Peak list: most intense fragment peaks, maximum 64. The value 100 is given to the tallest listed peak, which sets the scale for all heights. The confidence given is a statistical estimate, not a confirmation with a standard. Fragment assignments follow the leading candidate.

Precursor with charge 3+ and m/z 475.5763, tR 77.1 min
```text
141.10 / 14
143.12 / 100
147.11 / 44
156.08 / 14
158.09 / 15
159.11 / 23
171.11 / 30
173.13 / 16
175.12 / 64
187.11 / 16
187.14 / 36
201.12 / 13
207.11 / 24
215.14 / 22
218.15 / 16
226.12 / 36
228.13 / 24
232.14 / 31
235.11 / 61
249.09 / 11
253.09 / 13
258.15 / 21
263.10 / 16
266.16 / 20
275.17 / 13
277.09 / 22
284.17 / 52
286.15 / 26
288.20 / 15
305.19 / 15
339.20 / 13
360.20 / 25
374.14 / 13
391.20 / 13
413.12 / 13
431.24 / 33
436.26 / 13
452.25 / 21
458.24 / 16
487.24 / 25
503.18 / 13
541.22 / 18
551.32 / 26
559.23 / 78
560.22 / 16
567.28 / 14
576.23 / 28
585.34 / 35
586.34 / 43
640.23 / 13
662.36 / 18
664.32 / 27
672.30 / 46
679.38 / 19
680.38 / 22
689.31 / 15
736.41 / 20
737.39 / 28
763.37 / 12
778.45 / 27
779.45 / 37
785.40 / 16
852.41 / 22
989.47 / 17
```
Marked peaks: 147.11 [y1], 218.15 [y2], 305.19 [y3], 452.25 [y4], 567.28 [y5], 737.39 [y7], 852.41 [y8], 989.47 [y9], 664.32 [y12(2+)], 436.26 [b4], 487.24 [b9(2+)], 201.12 [y2-NH3], 662.36 [y6-H2O]
Candidates, best first:
#1 PPQLHN(+0.98)GLDFSAK (0.99)
Mods: deamidation on N6
Calculated monoisotopic mass: 1423.7096 Da
Precursor error: -1.8 ppm
Share of listed intensity explained: 17%
Protein: Phosphoenolpyruvate carboxykinase, cytosolic [GTP] (Pck1, P07379)
Protein's organism: Rattus norvegicus

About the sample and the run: Sample origin: Rattus norvegicus. Recorded for this sample: strain: Sprague-Dawley; material: liver; treatment: none (standard diet alone); dose: 0 mg/kg body weight; medium: standard diet; time: 12 weeks. Digestion: trypsin. Peptides were fragmented with HCD and the spectra were recorded on Q Exactive.